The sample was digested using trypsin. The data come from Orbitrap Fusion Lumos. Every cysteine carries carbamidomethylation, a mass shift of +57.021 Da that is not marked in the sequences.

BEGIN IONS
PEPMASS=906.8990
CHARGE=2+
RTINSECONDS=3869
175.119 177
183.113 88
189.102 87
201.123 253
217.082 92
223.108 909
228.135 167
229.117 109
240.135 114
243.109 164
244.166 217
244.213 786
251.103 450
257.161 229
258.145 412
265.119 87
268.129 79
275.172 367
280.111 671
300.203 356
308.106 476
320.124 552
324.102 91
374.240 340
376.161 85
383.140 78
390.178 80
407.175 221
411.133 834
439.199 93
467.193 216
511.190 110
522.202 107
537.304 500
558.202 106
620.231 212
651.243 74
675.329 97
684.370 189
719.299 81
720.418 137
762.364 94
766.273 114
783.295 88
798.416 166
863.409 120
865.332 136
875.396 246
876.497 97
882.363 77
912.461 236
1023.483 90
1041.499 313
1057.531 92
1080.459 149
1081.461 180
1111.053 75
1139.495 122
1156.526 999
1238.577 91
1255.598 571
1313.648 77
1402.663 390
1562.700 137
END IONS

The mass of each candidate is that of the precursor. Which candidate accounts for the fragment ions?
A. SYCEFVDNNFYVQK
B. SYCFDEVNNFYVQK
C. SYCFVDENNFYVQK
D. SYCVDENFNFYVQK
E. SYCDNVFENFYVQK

Candidate C, SYCFVDENNFYVQK.

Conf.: 99%
Matched peaks:
mz,ion
223.108,a(2)
228.135,int. VQ
251.103,b(2)
257.161,y(2)-H2O
258.145,y(2)-NH3
275.172,y(2)
280.111,int. CF-CO
308.106,int. CF
324.102,int. YC
374.240,y(3)
376.161,int. NNF
383.140,a(3)
407.175,int. CFV
411.133,b(3)
522.202,int. CFVD
537.304,y(4)
558.202,b(4)
684.370,y(5)
798.416,y(6)
912.461,y(7)
1023.483,y(8)-H2O
1041.499,y(8)
1139.495,y(9)-NH3
1156.526,y(9)
1238.577,y(10)-NH3
1255.598,y(10)
1402.663,y(11)
1562.700,y(12)